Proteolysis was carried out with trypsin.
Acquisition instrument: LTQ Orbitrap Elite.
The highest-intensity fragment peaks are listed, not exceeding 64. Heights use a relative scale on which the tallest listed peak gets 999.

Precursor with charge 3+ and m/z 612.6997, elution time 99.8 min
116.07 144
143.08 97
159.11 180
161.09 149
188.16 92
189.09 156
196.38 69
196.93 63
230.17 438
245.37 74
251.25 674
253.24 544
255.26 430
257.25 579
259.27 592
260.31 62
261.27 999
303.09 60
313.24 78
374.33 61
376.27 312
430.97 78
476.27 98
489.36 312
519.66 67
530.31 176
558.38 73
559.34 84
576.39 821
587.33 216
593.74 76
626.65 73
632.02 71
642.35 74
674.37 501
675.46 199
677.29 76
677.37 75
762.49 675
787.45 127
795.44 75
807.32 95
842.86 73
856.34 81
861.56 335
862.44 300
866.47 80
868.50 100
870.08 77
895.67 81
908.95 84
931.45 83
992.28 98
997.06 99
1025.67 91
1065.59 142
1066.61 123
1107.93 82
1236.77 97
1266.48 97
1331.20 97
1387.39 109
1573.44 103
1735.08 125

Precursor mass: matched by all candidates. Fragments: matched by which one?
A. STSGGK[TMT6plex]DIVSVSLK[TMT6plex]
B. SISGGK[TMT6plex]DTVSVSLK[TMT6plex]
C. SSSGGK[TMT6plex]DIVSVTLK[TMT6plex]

(A)
How many b and y ions does each candidate match? 9 for A, 7 for B and 3 for C.

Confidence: very strong, 99%
Peaks accounted for:
  161.09 a2
  189.09 b2
  230.17 tag ion
  376.27 y1
  489.36 y2
  530.31 int(GK[TMT6plex]D)
  558.38 y3-H2O
  559.34 int(SGGK[TMT6plex])
  576.39 y3
  587.33 int(GGK[TMT6plex]D)
  674.37 b12++
  675.46 y4
  762.49 y5
  861.56 y6
  862.44 b7